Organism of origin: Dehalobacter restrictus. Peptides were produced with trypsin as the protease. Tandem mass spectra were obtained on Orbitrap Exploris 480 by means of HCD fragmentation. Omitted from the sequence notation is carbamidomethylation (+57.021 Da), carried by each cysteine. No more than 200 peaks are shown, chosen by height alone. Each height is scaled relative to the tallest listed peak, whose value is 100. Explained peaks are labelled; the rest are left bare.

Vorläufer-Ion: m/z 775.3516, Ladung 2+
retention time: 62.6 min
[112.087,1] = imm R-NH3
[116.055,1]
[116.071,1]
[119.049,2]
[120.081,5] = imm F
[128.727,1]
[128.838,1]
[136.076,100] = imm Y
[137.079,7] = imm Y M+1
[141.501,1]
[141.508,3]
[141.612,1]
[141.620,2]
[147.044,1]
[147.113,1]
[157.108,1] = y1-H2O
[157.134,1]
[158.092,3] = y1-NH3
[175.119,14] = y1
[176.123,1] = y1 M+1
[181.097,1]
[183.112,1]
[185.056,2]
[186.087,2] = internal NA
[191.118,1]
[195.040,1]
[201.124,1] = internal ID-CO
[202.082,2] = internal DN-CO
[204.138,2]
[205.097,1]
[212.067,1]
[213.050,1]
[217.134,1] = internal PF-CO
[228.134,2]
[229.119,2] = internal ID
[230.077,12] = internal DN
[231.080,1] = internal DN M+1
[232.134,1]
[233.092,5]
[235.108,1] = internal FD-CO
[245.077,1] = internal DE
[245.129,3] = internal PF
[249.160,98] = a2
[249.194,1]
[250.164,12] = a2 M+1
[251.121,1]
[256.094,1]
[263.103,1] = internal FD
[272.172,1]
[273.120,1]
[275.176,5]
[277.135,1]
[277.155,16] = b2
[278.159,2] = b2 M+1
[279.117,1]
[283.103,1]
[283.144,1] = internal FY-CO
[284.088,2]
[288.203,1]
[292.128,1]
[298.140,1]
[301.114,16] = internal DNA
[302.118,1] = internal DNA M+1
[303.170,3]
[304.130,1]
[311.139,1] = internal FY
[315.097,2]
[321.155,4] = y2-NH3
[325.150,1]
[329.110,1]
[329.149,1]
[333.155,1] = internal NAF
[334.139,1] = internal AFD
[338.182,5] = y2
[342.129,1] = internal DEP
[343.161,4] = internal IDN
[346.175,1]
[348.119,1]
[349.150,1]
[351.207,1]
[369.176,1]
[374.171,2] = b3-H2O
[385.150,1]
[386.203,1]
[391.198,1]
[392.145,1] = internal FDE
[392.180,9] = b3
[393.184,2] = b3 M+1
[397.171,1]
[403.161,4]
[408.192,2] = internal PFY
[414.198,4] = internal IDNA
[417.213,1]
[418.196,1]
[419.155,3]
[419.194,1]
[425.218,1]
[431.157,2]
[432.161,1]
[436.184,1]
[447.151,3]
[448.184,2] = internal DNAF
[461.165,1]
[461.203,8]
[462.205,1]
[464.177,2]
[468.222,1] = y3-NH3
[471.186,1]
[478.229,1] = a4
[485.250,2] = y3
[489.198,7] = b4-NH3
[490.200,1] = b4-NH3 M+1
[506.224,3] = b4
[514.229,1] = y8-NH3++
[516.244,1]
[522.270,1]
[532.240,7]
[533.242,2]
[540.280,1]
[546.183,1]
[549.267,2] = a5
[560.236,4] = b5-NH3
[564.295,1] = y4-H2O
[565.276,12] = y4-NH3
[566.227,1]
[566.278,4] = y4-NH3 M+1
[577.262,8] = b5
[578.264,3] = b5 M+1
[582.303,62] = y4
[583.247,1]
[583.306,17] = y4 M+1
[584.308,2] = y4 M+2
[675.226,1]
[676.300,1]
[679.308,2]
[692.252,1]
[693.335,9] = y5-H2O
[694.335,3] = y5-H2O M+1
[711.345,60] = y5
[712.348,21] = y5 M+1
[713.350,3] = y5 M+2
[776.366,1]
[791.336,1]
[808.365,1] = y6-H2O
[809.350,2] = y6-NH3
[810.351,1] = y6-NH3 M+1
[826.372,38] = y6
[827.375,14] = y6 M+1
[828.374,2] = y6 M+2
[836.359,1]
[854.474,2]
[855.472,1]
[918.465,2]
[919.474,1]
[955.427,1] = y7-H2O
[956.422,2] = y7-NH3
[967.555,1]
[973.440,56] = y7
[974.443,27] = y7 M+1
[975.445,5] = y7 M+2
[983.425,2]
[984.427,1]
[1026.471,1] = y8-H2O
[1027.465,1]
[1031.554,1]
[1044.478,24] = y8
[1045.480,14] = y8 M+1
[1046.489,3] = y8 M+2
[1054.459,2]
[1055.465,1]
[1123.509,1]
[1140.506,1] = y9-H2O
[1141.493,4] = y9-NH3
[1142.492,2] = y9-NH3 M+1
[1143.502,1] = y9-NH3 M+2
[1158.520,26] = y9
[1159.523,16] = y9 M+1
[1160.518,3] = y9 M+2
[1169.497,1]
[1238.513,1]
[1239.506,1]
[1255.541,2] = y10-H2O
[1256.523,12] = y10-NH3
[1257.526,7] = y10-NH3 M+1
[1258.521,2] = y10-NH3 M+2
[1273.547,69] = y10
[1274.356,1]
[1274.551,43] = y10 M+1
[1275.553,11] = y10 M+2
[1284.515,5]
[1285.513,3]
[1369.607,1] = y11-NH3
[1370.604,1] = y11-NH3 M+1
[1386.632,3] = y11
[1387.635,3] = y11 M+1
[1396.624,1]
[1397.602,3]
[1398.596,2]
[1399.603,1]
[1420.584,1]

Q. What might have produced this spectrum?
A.
- YIDNAFDEPFYR | 0.99

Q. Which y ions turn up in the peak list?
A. y1, y2, y3, y4, y5, y6, y7, y8, y9, y10 and y11.

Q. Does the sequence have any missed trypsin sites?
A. Count: 0.